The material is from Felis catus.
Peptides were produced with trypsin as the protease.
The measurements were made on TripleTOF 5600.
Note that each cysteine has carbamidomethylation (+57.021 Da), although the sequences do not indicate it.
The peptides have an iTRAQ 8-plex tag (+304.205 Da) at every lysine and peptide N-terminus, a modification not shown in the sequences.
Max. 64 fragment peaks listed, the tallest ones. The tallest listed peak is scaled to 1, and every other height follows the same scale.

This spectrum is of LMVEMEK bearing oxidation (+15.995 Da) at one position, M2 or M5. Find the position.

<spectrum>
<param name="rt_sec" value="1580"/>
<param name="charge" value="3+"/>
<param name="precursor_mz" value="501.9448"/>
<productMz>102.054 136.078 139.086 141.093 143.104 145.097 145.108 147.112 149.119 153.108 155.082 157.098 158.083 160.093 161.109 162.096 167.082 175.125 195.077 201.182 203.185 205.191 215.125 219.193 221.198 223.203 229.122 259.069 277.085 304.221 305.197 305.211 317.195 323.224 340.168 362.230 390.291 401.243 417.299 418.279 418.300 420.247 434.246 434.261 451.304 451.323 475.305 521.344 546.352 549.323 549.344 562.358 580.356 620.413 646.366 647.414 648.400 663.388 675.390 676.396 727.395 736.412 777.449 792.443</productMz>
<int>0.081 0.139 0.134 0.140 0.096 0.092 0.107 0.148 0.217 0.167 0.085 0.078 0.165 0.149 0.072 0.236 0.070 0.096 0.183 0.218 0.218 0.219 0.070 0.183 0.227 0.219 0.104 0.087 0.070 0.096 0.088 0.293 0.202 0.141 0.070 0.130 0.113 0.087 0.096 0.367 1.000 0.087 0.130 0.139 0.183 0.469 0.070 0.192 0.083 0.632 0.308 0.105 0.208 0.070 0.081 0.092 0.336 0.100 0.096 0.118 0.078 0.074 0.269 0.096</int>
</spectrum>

Answer: M5 (LMVEM[+15.9949]EK). Checked against b2 at 549.344, b3 at 648.400 and b4 at 777.449: M5 fits, no fit for M2.

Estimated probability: 0.99
Fragment matches: 418.300 is b1, 451.323 is y1, 648.400 is b3, 549.344 is b2, 305.211 is whole tag, 777.449 is b4, 580.356 is y2, 521.344 is a2, 562.358 is y2-H2O, 792.443 is y4-CH4SO, 102.054 is immonium E, 727.395 is y3, 620.413 is a3